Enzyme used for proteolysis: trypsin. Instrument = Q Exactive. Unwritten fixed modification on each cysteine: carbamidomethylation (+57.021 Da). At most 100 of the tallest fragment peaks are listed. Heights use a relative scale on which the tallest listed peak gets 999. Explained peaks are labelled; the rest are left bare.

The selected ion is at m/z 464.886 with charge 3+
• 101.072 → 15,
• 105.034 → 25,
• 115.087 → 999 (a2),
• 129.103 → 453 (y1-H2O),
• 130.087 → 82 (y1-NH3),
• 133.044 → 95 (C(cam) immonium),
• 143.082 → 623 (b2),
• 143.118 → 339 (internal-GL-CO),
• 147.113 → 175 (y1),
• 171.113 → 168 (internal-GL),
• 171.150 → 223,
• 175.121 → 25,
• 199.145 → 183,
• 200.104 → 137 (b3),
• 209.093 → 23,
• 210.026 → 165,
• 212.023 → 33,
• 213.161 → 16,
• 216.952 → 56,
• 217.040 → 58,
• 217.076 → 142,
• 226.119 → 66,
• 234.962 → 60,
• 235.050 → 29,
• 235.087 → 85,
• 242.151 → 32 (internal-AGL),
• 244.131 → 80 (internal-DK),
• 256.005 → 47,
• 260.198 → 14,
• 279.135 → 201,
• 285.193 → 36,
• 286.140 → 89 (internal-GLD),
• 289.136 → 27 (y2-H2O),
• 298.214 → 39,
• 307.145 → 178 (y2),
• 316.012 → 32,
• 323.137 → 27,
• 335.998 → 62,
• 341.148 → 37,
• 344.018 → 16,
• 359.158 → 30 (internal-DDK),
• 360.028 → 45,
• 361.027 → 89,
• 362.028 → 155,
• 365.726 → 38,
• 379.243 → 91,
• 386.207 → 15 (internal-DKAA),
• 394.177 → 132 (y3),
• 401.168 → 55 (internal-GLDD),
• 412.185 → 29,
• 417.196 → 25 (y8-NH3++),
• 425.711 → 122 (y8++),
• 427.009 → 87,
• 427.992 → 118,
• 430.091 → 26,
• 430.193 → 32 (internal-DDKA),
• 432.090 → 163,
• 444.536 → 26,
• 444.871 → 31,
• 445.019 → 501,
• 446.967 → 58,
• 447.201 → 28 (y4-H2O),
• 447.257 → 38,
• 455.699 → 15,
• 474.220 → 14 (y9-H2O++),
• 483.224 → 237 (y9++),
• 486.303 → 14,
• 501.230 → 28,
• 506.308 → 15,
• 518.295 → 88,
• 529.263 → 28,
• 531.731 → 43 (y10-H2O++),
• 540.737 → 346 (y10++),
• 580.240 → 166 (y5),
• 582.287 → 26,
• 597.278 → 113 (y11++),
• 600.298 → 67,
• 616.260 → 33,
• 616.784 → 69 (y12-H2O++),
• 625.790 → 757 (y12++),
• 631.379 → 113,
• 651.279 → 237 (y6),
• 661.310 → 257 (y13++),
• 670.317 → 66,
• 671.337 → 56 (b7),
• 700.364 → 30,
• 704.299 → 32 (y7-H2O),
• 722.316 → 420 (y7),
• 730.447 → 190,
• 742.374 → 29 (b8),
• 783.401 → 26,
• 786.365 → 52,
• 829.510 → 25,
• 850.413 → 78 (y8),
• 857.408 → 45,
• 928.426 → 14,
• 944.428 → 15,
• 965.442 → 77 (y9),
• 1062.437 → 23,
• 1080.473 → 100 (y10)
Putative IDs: {"AAGLDDKAADASCK": "99%"}
Modified residues: only the fixed ones | Molecular formula: C55H93N17O23S | Share of listed intensity explained: 63% | Backbone bonds with an ion: 12 of 13 | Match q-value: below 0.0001 | Observed mass: 1391.636 Da